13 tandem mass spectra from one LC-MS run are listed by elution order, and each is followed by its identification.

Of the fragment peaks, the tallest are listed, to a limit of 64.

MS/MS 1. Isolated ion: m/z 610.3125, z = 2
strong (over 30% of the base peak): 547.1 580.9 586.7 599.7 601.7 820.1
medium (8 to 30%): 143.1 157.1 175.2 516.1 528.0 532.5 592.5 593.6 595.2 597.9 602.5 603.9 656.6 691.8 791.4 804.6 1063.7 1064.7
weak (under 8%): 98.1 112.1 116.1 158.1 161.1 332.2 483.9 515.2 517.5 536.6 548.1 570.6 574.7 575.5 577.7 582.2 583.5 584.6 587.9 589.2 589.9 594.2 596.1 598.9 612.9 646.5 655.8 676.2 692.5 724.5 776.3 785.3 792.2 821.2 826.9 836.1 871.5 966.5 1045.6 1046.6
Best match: RPPASGSAFSSR (confidence 90%)
Chemical formula: C51H82N18O17
Error: -0.1 ppm
Backbone bonds with an ion: 5 of 11
Fragment annotation:
| m/z | ion |
|---|---|
| 175.2 | y1 |
| 966.5 | y10 |
| 483.9 | y10(2+) |
| 1063.7 | y11 |
| 532.5 | y11(2+) |
| 724.5 | b8 |
| 871.5 | b9 |
| 157.1 | y1-H2O |
| 332.2 | y3-NH3 |
| 601.7 | precursor-H2O(2+) |
| 1064.7 | y11 isotope |

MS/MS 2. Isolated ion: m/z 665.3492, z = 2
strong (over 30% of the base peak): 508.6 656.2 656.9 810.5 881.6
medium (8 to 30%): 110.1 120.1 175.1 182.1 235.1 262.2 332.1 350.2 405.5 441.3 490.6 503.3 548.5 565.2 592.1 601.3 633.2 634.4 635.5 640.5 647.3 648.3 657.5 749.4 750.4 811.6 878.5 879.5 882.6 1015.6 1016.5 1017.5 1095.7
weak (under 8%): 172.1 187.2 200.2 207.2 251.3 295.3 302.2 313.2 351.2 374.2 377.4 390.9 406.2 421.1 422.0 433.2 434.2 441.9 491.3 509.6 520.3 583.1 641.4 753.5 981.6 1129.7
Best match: FSDVAGLHEAKR (confidence 99%)
Chemical formula: C58H92N18O18
Error: +0.1 ppm
Backbone bonds with an ion: 10 of 11
Fragment annotation:
| m/z | ion |
|---|---|
| 175.1 | y1 |
| 374.2 | y3 |
| 503.3 | y4 |
| 640.5 | y5 |
| 753.5 | y6 |
| 377.4 | y6(2+) |
| 810.5 | y7 |
| 881.6 | y8 |
| 441.3 | y8(2+) |
| 1095.7 | y10 |
| 548.5 | y10(2+) |
| 592.1 | y11(2+) |
| 235.1 | b2 |
| 350.2 | b3 |
| 520.3 | b5 |
| 332.1 | b3-H2O |
| 207.2 | a2 |
| 421.1 | a4 |
| 656.2 | precursor-H2O(2+) |
| 110.1 | imm. H |
| 351.2 | b3 isotope |
| 641.4 | y5 isotope |
| 811.6 | y7 isotope |
| 882.6 | y8 isotope |

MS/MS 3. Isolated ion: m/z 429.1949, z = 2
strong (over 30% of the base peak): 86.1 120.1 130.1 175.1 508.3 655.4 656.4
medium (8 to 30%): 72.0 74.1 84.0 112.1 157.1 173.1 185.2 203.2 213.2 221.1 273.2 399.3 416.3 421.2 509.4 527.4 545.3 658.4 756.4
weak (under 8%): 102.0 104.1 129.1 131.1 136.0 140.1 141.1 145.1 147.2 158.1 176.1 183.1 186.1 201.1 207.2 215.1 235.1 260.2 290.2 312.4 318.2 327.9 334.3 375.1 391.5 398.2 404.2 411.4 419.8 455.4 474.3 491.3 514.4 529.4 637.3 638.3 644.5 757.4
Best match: TTFSMDR (confidence 99%)
Chemical formula: C35H56N10O13S
Error: +0.4 ppm
Backbone bonds with an ion: 5 of 6
Fragment annotation:
| m/z | ion |
|---|---|
| 290.2 | y2 |
| 421.2 | y3 |
| 508.3 | y4 |
| 655.4 | y5 |
| 756.4 | y6 |
| 203.2 | b2 |
| 157.1 | y1-H2O |
| 273.2 | y2-NH3 |
| 404.2 | y3-NH3 |
| 491.3 | y4-NH3 |
| 637.3 | y5-H2O |
| 185.2 | b2-H2O |
| 74.1 | a1 |
| 175.1 | y1 or a2 |
| 104.1 | imm. M |
| 120.1 | imm. F |
| 509.4 | y4 isotope |
| 656.4 | y5 isotope |

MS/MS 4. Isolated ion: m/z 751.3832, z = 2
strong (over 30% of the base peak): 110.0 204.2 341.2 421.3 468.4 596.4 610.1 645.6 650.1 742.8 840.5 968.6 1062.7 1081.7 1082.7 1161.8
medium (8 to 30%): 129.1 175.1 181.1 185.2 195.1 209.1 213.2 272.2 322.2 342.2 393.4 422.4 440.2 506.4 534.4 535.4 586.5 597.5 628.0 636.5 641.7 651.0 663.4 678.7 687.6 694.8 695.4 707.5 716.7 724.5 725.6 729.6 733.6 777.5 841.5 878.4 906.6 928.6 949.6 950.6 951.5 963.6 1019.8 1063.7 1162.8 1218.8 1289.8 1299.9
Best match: AMQDQGFQKPVPR (confidence 90%)
Chemical formula: C65H104N20O19S
Error: +0.7 ppm
Backbone bonds with an ion: 7 of 12
Fragment annotation:
| m/z | ion |
|---|---|
| 272.2 | y2 |
| 468.4 | y4 |
| 596.4 | y5 |
| 724.5 | y6 |
| 928.6 | y8 |
| 586.5 | y10(2+) |
| 1299.9 | y11 |
| 906.6 | b8 |
| 185.2 | b2-H2O |
| 175.1 | y1 or a2 |
| 742.8 | precursor-H2O(2+) |
| 597.5 | y5 isotope |

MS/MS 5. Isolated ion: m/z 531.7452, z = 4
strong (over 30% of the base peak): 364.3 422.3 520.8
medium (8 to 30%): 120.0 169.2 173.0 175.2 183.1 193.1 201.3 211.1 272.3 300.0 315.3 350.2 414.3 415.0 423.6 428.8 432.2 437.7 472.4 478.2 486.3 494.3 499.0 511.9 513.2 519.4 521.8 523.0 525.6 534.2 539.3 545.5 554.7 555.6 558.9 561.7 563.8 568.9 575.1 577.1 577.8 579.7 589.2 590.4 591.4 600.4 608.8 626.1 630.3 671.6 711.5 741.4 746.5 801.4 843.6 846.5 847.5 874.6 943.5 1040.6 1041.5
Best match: SC[+57.0215]REPPFPLPSDGHDGAER (confidence 99%)
Chemical formula: C89H134N28O31S
Error: +1.2 ppm
Backbone bonds with an ion: 9 of 18
Fragment annotation:
| m/z | ion |
|---|---|
| 175.2 | y1 |
| 432.2 | y4 |
| 741.4 | y7 |
| 943.5 | y9 |
| 472.4 | y9(2+) |
| 1040.6 | y10 |
| 520.8 | y10(2+) |
| 630.3 | b5 |
| 364.3 | b6(2+) |
| 437.7 | b7(2+) |
| 486.3 | b8(2+) |
| 846.5 | a7 |
| 626.1 | y12(2+) or b11-H2O(2+) |
| 1041.5 | y10 isotope |

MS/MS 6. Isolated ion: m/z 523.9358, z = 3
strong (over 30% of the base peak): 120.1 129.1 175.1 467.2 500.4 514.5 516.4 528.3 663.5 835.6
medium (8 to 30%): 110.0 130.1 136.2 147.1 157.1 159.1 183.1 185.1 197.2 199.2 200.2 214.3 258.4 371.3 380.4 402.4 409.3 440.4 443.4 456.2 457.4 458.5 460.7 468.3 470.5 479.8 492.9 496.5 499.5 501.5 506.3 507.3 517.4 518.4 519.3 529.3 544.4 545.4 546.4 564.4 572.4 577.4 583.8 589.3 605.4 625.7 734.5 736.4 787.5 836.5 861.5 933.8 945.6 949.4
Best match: RGEGGAPPGQFPFPR (confidence 99%)
Chemical formula: C71H104N22O19
Error: +0.5 ppm
Backbone bonds with an ion: 6 of 14
Fragment annotation:
| m/z | ion |
|---|---|
| 175.1 | y1 |
| 516.4 | y4 |
| 663.5 | y5 |
| 945.6 | y8 |
| 214.3 | b2 |
| 457.4 | b5 |
| 129.1 | a1 |
| 120.1 | imm. F |

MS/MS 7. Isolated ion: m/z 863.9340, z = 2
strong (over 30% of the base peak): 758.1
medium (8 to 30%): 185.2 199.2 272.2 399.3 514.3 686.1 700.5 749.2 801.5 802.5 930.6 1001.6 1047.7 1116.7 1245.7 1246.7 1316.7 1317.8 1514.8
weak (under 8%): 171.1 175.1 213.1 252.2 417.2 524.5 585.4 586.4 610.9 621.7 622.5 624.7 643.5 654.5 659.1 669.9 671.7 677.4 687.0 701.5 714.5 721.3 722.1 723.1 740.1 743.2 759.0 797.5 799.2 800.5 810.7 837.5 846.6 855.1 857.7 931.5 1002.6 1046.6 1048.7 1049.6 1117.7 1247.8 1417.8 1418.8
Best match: LVPTAEDAETGGSNLPR (confidence 99%)
Chemical formula: C72H119N21O28
Error: +0.1 ppm
Backbone bonds with an ion: 13 of 16
Fragment annotation:
| m/z | ion |
|---|---|
| 175.1 | y1 |
| 272.2 | y2 |
| 586.4 | y5 |
| 643.5 | y6 |
| 700.5 | y7 |
| 801.5 | y8 |
| 930.6 | y9 |
| 1001.6 | y10 |
| 1116.7 | y11 |
| 1245.7 | y12 |
| 1316.7 | y13 |
| 659.1 | y13(2+) |
| 1417.8 | y14 |
| 1514.8 | y15 |
| 758.1 | y15(2+) |
| 213.1 | b2 |
| 797.5 | b8 |
| 749.2 | y15-H2O(2+) |
| 185.2 | a2 |
| 855.1 | precursor-H2O(2+) |
| 701.5 | y7 isotope |
| 802.5 | y8 isotope |
| 931.5 | y9 isotope |
| 1002.6 | y10 isotope |
| 1117.7 | y11 isotope |
| 1246.7 | y12 isotope |
| 1317.8 | y13 isotope |
| 1418.8 | y14 isotope |

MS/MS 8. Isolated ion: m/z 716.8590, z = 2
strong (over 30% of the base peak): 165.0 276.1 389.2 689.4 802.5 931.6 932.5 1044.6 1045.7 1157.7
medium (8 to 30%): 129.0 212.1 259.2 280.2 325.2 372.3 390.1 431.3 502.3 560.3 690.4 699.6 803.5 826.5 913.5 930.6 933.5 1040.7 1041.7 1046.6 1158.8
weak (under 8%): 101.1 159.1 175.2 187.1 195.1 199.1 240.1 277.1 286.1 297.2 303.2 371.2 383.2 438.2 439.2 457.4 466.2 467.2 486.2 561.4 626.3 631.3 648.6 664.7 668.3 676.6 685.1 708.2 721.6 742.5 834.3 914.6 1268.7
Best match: M[+15.9949]QLLELEEQQR (confidence 99%)
Chemical formula: C59H101N17O22S
Error: +0.5 ppm
Backbone bonds with an ion: 9 of 10
Fragment annotation:
| m/z | ion |
|---|---|
| 175.2 | y1 |
| 303.2 | y2 |
| 431.3 | y3 |
| 560.3 | y4 |
| 689.4 | y5 |
| 802.5 | y6 |
| 931.6 | y7 |
| 466.2 | y7(2+) |
| 1044.6 | y8 |
| 1157.7 | y9 |
| 276.1 | b2 |
| 389.2 | b3 |
| 502.3 | b4 |
| 631.3 | b5 |
| 286.1 | y2-NH3 |
| 913.5 | y7-H2O |
| 1268.7 | y10-NH3 |
| 259.2 | b2-NH3 |
| 371.2 | b3-H2O |
| 372.3 | b3-NH3 |
| 390.1 | b3 isotope |
| 561.4 | y4 isotope |
| 690.4 | y5 isotope |
| 803.5 | y6 isotope |
| 932.5 | y7 isotope |
| 1045.7 | y8 isotope |
| 1158.8 | y9 isotope |

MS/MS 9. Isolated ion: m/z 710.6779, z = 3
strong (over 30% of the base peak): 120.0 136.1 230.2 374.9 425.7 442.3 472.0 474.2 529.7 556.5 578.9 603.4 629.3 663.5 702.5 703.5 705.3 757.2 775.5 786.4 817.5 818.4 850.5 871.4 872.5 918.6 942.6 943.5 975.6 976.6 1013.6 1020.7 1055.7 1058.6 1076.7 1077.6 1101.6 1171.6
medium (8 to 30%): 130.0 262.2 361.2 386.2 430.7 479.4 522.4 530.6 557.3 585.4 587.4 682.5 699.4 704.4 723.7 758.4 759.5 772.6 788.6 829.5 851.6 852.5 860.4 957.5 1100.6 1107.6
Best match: STSQQNEIAASYFM[+15.9949]NPVVK (confidence 90%)
Chemical formula: C92H144N24O32S
Error: +0.9 ppm
Backbone bonds with an ion: 7 of 18
Fragment annotation:
| m/z | ion |
|---|---|
| 442.3 | y4 |
| 556.5 | y5 |
| 850.5 | y7 |
| 1013.6 | y8 |
| 1100.6 | y9 |
| 1171.6 | y10 |
| 775.5 | b7 |
| 386.2 | b4-H2O |
| 860.4 | a8 |
| 120.0 | imm. F |
| 136.1 | imm. Y |
| 851.6 | y7 isotope |

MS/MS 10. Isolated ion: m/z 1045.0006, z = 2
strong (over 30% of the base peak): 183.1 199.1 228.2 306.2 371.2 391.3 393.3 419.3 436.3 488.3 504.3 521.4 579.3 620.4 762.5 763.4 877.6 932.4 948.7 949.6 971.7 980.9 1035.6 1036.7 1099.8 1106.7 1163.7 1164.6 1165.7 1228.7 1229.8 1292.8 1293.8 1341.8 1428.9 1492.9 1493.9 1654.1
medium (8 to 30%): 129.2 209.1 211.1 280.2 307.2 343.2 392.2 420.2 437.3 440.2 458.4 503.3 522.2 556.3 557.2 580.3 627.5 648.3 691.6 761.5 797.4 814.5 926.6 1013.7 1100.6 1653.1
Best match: EPPLC[+57.0215]SLEGASADAAVQM[+15.9949]VK (confidence 99%)
Chemical formula: C87H145N23O32S2
Error: -0.0 ppm
Backbone bonds with an ion: 15 of 19
Fragment annotation:
| m/z | ion |
|---|---|
| 393.3 | y3 |
| 521.4 | y4 |
| 620.4 | y5 |
| 691.6 | y6 |
| 762.5 | y7 |
| 877.6 | y8 |
| 948.7 | y9 |
| 1035.6 | y10 |
| 1106.7 | y11 |
| 1163.7 | y12 |
| 1292.8 | y13 |
| 1492.9 | y15 |
| 1653.1 | y16 |
| 932.4 | y18(2+) |
| 980.9 | y19(2+) |
| 797.4 | b7 |
| 926.6 | b8 |
| 129.2 | y1-H2O |
| 228.2 | y2-H2O |
| 503.3 | y4-H2O |
| 209.1 | b2-H2O |
| 306.2 | b3-H2O |
| 419.3 | b4-H2O |
| 579.3 | b5-H2O |
| 199.1 | a2 |
| 420.2 | b4-H2O isotope |
| 580.3 | b5-H2O isotope |
| 949.6 | y9 isotope |
| 1164.6 | y12 isotope |
| 1293.8 | y13 isotope |
| 1493.9 | y15 isotope |

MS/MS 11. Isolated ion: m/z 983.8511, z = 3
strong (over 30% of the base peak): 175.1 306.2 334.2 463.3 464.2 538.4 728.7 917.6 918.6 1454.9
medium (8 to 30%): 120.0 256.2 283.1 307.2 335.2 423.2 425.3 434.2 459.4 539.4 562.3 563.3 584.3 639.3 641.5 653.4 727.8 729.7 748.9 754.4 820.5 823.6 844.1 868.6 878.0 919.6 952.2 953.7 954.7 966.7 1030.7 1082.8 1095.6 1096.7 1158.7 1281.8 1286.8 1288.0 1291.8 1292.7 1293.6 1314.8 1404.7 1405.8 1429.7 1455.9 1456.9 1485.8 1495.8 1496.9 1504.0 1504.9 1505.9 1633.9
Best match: GQLAFSHLVQQANTPAGAQLPC[+57.0215]LLTASR (confidence 90%)
Chemical formula: C128H209N39O39S
Error: +0.8 ppm
Backbone bonds with an ion: 9 of 27
Fragment annotation:
| m/z | ion |
|---|---|
| 175.1 | y1 |
| 434.2 | y4 |
| 820.5 | y7 |
| 917.6 | y8 |
| 459.4 | y8(2+) |
| 1030.7 | y9 |
| 1158.7 | y10 |
| 1286.8 | y12 |
| 1454.9 | y14 |
| 727.8 | y14(2+) |
| 953.7 | b9 |
| 1495.8 | b14 |
| 1281.8 | y24-H2O(2+) |
| 823.6 | b16-H2O(2+) |
| 120.0 | imm. F |
| 918.6 | y8 isotope |
| 954.7 | b9 isotope |
| 1455.9 | y14 isotope |
| 1496.9 | b14 isotope |

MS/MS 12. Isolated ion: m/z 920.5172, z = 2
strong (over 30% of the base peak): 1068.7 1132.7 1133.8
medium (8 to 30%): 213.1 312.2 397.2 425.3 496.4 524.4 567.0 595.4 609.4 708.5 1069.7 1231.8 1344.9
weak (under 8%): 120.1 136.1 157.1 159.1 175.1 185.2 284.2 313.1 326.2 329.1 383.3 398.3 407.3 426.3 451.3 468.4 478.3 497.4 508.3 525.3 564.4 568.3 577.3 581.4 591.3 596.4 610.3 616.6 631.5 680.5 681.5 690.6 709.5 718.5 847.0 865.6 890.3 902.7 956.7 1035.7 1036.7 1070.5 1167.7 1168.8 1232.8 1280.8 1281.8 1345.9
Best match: ALPDVLVPGLM[+15.9949]SIETLR (confidence 99%)
Chemical formula: C82H142N20O25S
Error: +1.2 ppm
Backbone bonds with an ion: 10 of 16
Fragment annotation:
| m/z | ion |
|---|---|
| 175.1 | y1 |
| 631.5 | y5 |
| 718.5 | y6 |
| 865.6 | y7 |
| 1035.7 | y9 |
| 1132.7 | y10 |
| 567.0 | y10(2+) |
| 1231.8 | y11 |
| 616.6 | y11(2+) |
| 1344.9 | y12 |
| 185.2 | b2 |
| 397.2 | b4 |
| 496.4 | b5 |
| 609.4 | b6 |
| 708.5 | b7 |
| 478.3 | b5-H2O |
| 591.3 | b6-H2O |
| 690.6 | b7-H2O |
| 468.4 | a5 |
| 581.4 | a6 |
| 680.5 | a7 |
| 398.3 | b4 isotope |
| 497.4 | b5 isotope |
| 610.3 | b6 isotope |
| 709.5 | b7 isotope |
| 1036.7 | y9 isotope |
| 1133.8 | y10 isotope |
| 1232.8 | y11 isotope |
| 1345.9 | y12 isotope |

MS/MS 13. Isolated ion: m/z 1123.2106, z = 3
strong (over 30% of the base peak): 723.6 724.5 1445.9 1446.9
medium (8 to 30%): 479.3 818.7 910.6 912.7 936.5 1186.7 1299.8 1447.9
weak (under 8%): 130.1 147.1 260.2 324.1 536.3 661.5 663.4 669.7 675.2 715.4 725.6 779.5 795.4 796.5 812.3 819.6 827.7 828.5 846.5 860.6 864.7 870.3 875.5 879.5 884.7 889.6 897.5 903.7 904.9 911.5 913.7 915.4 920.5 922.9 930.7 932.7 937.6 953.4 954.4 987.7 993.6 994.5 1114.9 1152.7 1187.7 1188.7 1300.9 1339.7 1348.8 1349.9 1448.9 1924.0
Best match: NLHNPSSWGDTELDSLGVPPEPFVQDFEIK (confidence 90%)
Chemical formula: C152H223N37O50
Error: +1.6 ppm
Backbone bonds with an ion: 12 of 29
Fragment annotation:
| m/z | ion |
|---|---|
| 147.1 | y1 |
| 260.2 | y2 |
| 536.3 | y4 |
| 779.5 | y6 |
| 1348.8 | y11 |
| 1445.9 | y12 |
| 723.6 | y12(2+) |
| 479.3 | b4 |
| 663.4 | b6 |
| 936.5 | b8 |
| 993.6 | b9 |
| 827.7 | b15(2+) |
| 912.7 | b17(2+) |
| 818.7 | b15-H2O(2+) |
| 937.6 | b8 isotope |
| 1349.9 | y11 isotope |
| 1446.9 | y12 isotope |

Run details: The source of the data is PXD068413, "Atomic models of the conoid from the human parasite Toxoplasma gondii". The biological material was derived from Toxoplasma gondii. Proteins were subjected to digestion with trypsin. The instrument in this experiment was Orbitrap Eclipse. Low-resolution MS/MS; allow 0.5 m/z on fragment masses.